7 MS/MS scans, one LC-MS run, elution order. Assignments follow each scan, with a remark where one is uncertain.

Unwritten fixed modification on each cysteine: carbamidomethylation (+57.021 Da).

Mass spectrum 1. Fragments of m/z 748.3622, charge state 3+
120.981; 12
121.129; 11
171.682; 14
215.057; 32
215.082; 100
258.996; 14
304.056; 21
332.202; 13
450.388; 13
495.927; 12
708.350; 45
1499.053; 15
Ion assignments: 332.202 is b(3) | 708.350 is y(6)
Matches:
1. IFAEYGTFLDTQM(+15.99)PVSDYK with an M+2 precursor (prob. 0.30)
2. anything else (prob. 0.70)
Observed mass: 2242.065 Da (M+2 peak)

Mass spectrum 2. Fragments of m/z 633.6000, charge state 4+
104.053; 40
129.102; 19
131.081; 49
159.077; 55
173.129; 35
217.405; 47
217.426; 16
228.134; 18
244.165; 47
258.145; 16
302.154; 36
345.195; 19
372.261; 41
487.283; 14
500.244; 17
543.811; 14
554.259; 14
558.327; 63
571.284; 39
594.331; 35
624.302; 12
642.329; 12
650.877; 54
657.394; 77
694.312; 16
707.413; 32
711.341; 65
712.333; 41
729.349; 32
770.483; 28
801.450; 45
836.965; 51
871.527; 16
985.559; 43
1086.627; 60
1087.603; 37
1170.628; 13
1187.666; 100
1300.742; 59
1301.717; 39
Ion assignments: 104.053 is imm(M) | 129.102 is y(1)-H2O | 131.081 is a(2) | 159.077 is b(2) | 228.134 is VQ internal | 244.165 is y(2) | 258.145 is b(3) | 372.261 is y(3) | 487.283 is y(4) | 500.244 is b(5) | 543.811 is y(10)^2+ | 554.259 is b(6)-NH3 | 558.327 is y(5) | 571.284 is b(6) | 594.331 is y(11)^2+ | 624.302 is b(7)-H2O | 642.329 is b(7) | 650.877 is y(12)^2+ | 657.394 is y(6) | 707.413 is y(13)^2+ | 711.341 is b(8)-H2O | 712.333 is b(8)-NH3 | 729.349 is b(8) | 770.483 is y(7) | 871.527 is y(8) | 985.559 is y(9) | 1086.627 is y(10) | 1170.628 is y(11)-NH3 | 1187.666 is y(11) | 1300.742 is y(12)
Matches:
1. SAVQNAASIAGM(+15.99)ILTTNTLVADKPK with an M+1 precursor (prob. 0.90)
Elemental formula: C108H188N30O37S; Share of listed intensity explained: 77%; Taxon: Thermodesulfobium acidiphilum; Observed mass: 2530.371 Da (M+1 peak)

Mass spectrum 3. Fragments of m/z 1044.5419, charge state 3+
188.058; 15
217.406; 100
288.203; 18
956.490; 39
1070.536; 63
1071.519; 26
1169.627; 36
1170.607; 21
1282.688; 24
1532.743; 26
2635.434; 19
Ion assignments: 288.203 is y(2) | 956.490 is y(8) | 1070.536 is y(9) | 1169.627 is y(10) | 1282.688 is y(11) | 1532.743 is b(14)
Matches:
1. ILAAISNNREDYGDITTLVNPDVVEEIR with an M+2 precursor (prob. 0.60)
2. anything else (prob. 0.40)
Observed mass: 3130.604 Da (M+2 peak)

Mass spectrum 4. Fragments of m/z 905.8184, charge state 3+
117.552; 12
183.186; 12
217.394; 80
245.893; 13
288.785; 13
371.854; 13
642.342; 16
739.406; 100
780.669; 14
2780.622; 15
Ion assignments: 642.342 is y(6) | 739.406 is y(7)
Matches:
1. VAIPANWPNSDLIGSDVIIPPPSDVK with an M+1 precursor (prob. 0.60)
2. anything else (prob. 0.40)
Observed mass: 2714.433 Da (M+1 peak)

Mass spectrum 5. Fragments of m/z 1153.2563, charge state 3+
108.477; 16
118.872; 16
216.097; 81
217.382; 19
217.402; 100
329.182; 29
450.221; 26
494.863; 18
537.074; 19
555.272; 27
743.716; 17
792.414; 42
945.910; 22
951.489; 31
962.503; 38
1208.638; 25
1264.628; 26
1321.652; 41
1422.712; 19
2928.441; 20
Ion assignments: 216.097 is b(2) | 329.182 is b(3) | 450.221 is y(4) | 555.272 is b(5) | 792.414 is y(8) | 951.489 is b(8) | 962.503 is y(10) | 1264.628 is y(14) | 1321.652 is y(15)
Matches:
1. TNLPEPWIGEDLSEEILVVGGGTSGLSAAIESSK with an M+2 precursor (prob. 0.90)
Elemental formula: C151H243N37O55; Share of listed intensity explained: 54%; Taxon: Thermodesulfobium acidiphilum; Observed mass: 3456.747 Da (M+2 peak)

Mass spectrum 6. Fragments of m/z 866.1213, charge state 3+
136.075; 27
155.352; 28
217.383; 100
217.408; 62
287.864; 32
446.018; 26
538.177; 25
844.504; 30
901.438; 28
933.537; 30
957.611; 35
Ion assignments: 136.075 is imm(Y) | 844.504 is y(8) | 957.611 is y(9)
Matches:
1. FGNPPGPYALFGYDAALAVITALEK with an M+1 precursor (prob. 0.60)
2. anything else (prob. 0.40)
Observed mass: 2595.342 Da (M+1 peak)

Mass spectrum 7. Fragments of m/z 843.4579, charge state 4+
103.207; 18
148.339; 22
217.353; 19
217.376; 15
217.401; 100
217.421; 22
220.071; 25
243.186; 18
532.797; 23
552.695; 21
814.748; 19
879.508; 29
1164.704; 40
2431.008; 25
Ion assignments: 879.508 is y(9) | 1164.704 is y(12)
Matches:
1. SNDVNLPGIGGVPSETVGTVAAAVTALGVAAHLVGR with an M+1 precursor (prob. 0.55)
2. anything else (prob. 0.45)
Observed mass: 3369.802 Da (M+1 peak)

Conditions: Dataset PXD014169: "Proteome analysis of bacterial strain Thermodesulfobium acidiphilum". The material is from Thermodesulfobium acidiphilum. The sample: run type: fraction series; strain: 3127-1; material: cells; extract: tryptic peptides, SCX fractionated. Proteolysis was carried out with trypsin. These are HCD spectra acquired on Q Exactive.